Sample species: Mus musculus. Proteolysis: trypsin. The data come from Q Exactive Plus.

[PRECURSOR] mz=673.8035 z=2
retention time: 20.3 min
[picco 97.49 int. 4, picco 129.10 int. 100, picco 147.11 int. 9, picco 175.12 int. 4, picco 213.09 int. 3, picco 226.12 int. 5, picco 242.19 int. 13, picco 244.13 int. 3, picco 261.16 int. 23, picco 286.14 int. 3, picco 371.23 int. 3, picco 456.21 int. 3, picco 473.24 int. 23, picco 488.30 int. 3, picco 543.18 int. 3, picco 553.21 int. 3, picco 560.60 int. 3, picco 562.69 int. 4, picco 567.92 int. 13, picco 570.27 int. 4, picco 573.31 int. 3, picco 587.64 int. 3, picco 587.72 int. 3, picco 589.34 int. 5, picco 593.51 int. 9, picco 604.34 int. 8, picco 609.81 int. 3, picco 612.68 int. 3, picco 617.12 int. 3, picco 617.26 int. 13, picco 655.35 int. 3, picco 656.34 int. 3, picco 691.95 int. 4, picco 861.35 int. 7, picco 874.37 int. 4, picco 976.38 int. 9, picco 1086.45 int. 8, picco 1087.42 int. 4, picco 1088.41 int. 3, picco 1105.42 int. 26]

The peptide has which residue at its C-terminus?
Lysine, K.

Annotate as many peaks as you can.
| m/z | ion |
|---|---|
| 129.10 | y1-H2O |
| 147.11 | y1 |
| 213.09 | internal-PD |
| 242.19 | b2 |
| 244.13 | y2-NH3 |
| 261.16 | y2 |
| 371.23 | b3 |
| 456.21 | y4-NH3 |
| 473.24 | y4 |
| 553.21 | y9++ |
| 617.26 | y10++ |
| 861.35 | y7 |
| 874.37 | b7 |
| 976.38 | y8 |
| 1086.45 | b9 |
| 1105.42 | y9 |

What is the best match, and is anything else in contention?
LKEDC(+57.02)NNPDNK
Estimated probability: 99%

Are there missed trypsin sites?
n = 1; after K2.

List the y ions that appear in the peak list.
y1, y2, y4, y7, y8, y9 and y10.

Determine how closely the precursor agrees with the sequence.
A theoretical m/z of 673.8039 puts the error at -0.6 ppm.